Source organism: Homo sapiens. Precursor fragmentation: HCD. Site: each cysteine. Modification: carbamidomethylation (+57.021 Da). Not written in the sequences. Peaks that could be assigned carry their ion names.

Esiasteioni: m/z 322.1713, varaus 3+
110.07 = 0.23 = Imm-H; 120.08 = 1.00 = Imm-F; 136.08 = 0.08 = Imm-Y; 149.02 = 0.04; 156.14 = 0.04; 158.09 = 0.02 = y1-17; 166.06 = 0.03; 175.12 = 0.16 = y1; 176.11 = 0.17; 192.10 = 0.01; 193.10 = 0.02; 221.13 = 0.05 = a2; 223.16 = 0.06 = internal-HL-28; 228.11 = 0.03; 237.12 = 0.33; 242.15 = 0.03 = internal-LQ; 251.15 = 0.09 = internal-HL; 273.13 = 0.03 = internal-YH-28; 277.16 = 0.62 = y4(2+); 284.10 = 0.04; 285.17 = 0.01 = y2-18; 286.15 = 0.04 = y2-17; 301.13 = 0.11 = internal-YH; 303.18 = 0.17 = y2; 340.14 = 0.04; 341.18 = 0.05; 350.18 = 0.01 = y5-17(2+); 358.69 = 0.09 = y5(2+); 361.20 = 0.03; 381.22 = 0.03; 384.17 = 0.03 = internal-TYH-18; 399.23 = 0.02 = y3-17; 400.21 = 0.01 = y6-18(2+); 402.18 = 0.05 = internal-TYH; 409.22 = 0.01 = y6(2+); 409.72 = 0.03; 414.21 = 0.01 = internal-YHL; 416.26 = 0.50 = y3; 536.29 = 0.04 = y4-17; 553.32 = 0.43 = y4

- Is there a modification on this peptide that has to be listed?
  Negative.

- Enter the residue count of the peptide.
  7 residues long.

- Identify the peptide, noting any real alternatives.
  FTYHLQR
How sure: 99%

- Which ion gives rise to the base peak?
  m/z 120.08 is assigned as Imm-F, that is, the immonium ion of phenylalanine.

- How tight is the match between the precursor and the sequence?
  Compared with the calculated m/z (322.1715), the error amounts to -0.6 ppm.

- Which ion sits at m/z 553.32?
  The ion y4 accounts for m/z 553.32: the last 4 residues (HLQR), charge 1+.